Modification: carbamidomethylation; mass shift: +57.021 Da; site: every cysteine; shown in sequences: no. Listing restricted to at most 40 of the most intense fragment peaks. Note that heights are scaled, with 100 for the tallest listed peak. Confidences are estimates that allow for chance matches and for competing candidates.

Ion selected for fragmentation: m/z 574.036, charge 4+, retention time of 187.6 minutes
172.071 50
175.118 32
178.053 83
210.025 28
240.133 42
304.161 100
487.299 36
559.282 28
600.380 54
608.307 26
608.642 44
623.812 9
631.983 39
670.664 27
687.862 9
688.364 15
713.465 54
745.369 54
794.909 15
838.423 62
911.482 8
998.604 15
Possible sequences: {"GNLDAFSVDKLQAMVERDER": "99%"}
Formula: C96H157N29O34S | Calculated mass: 2292.1168 Da | Cleavages seen: 10 of 19
Assigned peaks:
172.071 50 (b2)
175.118 32 (y1)
178.053 83 (n/a)
210.025 28 (n/a)
240.133 42 (n/a)
304.161 100 (y2)
487.299 36 (n/a)
559.282 28 (y14+++)
600.380 54 (n/a)
608.307 26 (y15+++)
608.642 44 (y15+++ isotope)
623.812 9 (y10++)
631.983 39 (y16+++)
670.664 27 (n/a)
687.862 9 (y11++)
688.364 15 (n/a)
713.465 54 (n/a)
745.369 54 (y12++)
794.909 15 (y13++)
838.423 62 (y14++)
911.482 8 (n/a)
998.604 15 (n/a)

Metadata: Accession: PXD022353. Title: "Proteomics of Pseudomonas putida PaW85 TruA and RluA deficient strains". Source species: Pseudomonas putida KT2440. Recorded for this sample: strain: PaW85 (KT2440 isogenic); material: whole cells; genotype: rluA deletion; medium: M9 glucose + casamino acids; time: mid-log phase. Digestion: trypsin. Spectra from LTQ Orbitrap XL.